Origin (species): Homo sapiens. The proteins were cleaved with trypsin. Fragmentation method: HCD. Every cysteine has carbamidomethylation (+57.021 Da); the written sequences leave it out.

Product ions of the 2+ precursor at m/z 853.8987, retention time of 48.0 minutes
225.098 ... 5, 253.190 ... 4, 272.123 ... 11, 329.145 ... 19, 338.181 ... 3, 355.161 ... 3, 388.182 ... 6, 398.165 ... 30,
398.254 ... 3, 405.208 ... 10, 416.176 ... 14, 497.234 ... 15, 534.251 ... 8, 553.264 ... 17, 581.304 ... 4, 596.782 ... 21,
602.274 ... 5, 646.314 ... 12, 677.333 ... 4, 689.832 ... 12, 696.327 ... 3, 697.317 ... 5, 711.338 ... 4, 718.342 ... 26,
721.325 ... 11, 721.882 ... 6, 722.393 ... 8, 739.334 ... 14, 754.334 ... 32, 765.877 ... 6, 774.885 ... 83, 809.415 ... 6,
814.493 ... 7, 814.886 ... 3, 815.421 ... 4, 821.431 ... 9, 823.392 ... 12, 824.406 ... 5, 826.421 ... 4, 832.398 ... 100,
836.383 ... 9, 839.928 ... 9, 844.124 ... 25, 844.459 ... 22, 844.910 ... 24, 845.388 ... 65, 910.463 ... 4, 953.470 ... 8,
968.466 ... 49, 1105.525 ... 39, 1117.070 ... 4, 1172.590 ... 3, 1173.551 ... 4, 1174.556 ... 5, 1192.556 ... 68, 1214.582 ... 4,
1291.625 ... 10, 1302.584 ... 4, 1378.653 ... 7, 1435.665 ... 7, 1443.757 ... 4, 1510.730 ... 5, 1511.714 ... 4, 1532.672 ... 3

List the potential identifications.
{"[+43.0058]-DLGSVSHLTGYETER": "99%"}

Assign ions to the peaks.
774.885 y_14++, 1192.556 y_10+, 845.388 precursor-NH3++, 968.466 y_8+, 1105.525 y_9+, 754.334 y_6+, 398.165 b_4-H2O+, 718.342 y_13++, 596.782 y_10++, 329.145 b_3+, 553.264 y_9++, 497.234 b_5-H2O+, 416.176 b_4+, 739.334 b_7+, 689.832 y_12++, 646.314 y_11++, 272.123 b_2+, 721.325 b_7-H2O+, 1291.625 y_11+, 405.208 y_3+, 953.470 b_9+, 534.251 y_4+, 1435.665 y_13+, 1378.653 y_12+, 765.877 y_14-H2O++, 388.182 y_3-NH3+, 697.317 y_5+, 1174.556 y_10-H2O+, 602.274 b_6+, 225.098 SH internal, 1302.584 b_12+, 711.338 a_7+, 1173.551 b_11+, 1532.672 b_14+, 338.181 SHL internal